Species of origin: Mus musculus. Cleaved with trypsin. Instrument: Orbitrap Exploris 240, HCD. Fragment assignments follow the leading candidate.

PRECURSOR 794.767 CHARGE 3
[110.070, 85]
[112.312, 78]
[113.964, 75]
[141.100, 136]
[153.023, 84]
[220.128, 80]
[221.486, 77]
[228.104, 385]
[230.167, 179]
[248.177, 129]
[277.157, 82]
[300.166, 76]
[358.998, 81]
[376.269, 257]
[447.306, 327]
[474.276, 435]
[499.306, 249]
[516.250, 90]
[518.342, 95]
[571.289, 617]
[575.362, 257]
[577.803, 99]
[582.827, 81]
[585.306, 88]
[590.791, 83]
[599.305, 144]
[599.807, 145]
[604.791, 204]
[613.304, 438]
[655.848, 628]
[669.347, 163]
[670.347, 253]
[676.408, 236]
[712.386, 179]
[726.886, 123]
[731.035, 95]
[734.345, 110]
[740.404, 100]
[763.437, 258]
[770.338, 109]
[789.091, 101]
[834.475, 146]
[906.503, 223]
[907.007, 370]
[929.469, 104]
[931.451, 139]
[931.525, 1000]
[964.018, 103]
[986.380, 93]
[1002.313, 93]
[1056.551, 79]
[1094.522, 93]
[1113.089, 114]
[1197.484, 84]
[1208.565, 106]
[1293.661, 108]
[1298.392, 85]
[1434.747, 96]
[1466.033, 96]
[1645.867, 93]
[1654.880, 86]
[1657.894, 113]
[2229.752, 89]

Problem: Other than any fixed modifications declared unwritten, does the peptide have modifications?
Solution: Yes, it has a TMT 6/10/11-plex tag on K21.

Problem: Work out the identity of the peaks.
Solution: 376.269 is y1 +K[TMT6plex]; 447.306 is y2 +A; 518.342 is y3 +A; 575.362 is y4 +G; 676.408 is y5 +T; 763.437 is y6 +S; 834.475 is y7 +A; 931.525 is y8 +P; 906.503 is y17(2+); 964.018 is y18(2+) +D; 300.166 is b2 +LW; 571.289 is b4 +RD; 613.304 is b11(2+); 1094.522 is b10-NH3; 1208.565 is b11-NH3; 604.791 is b11-NH3(2+); 1434.747 is b13-NH3; 789.091 is parent-NH3(3+); 230.167 is whole tag; 907.007 is y17(2+)+i

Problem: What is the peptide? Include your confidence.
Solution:
1. LWRDGRGAAQNIIPASTGAAK[TMT6plex] - almost certain

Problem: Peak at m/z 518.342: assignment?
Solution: The ion observed at m/z 518.342 is y3. It represents the last 3 residues (AAK), charge 1+.